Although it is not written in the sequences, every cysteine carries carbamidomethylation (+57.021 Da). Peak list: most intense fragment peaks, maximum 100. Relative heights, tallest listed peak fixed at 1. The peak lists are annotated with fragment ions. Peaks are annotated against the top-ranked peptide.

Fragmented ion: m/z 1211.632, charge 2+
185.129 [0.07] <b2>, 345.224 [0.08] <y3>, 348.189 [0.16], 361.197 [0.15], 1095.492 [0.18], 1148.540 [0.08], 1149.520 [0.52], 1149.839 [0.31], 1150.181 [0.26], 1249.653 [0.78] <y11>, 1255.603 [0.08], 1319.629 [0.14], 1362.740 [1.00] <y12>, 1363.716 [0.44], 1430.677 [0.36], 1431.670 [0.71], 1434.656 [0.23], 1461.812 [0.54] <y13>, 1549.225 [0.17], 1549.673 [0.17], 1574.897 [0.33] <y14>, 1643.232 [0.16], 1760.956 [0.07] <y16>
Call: LASFENGELVINTEYANVIGLR
Chance of being right: 90%
Modifications: none; Calculated mass: 2421.2540 Da; Intensity explained: 41%; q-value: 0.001; Source protein: Carbamoyltransferase (PP_4944, Q88D83); Organism: Pseudomonas putida; Observed mass: 2421.249 Da

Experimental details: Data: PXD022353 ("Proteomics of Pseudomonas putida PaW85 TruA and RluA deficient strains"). In terms of species, the sample is from Pseudomonas putida KT2440. Sample conditions: strain: PaW85 (KT2440 isogenic); material: whole cells; genotype: rluA deletion; medium: M9 glucose + casamino acids; time: mid-log phase. The protease used was trypsin. Note that the instrument was LTQ Orbitrap XL.